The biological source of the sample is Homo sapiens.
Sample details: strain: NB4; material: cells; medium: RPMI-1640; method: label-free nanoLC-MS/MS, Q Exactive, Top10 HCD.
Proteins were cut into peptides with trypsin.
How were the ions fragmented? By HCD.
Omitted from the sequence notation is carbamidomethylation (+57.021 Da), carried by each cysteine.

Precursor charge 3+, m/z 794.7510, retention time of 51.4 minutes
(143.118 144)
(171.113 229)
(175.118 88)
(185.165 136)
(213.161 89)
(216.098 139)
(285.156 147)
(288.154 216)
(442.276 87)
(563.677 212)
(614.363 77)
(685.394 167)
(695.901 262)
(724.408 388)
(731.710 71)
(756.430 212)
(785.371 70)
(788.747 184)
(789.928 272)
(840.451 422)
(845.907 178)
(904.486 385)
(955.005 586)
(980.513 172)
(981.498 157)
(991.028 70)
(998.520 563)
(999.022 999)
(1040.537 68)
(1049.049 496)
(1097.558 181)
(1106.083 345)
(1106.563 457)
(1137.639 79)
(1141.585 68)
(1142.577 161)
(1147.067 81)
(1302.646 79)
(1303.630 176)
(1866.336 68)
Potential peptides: {"VANTSTQTMGPRPAAAAAAATPAVR as its M+1 isotope": "probable"}
Elemental formula: C99H169N33O33S; Explained intensity: 70%; Protein: Polyadenylate-binding protein 1 (PABPC1, P11940); Location: 482-506; Residues the ladder does not order: P11-R12, P13-A17, A20-T21, P22-V24
Fragment annotation: y1 = 175.118 | y4 = 442.276 | y6 = 614.363 | y7 = 685.394 | y8 = 756.430 | y13 = 1137.639 | y15²⁺ = 695.901 | y16²⁺ = 724.408 | y17²⁺ = 789.928 | y18²⁺ = 840.451 | y19²⁺ = 904.486 | y20²⁺ = 955.005 | y21²⁺ = 998.520 | y22²⁺ = 1049.049 | y24²⁺ = 1141.585 | b2 = 171.113 | b3 = 285.156 | y22-NH3²⁺ = 1040.537 | y23-NH3²⁺ = 1097.558 | b8-H2O = 785.371 | a2 = 143.118 | parent-NH3³⁺ = 788.747 | NT internal = 216.098 | y21²⁺ M+1 = 999.022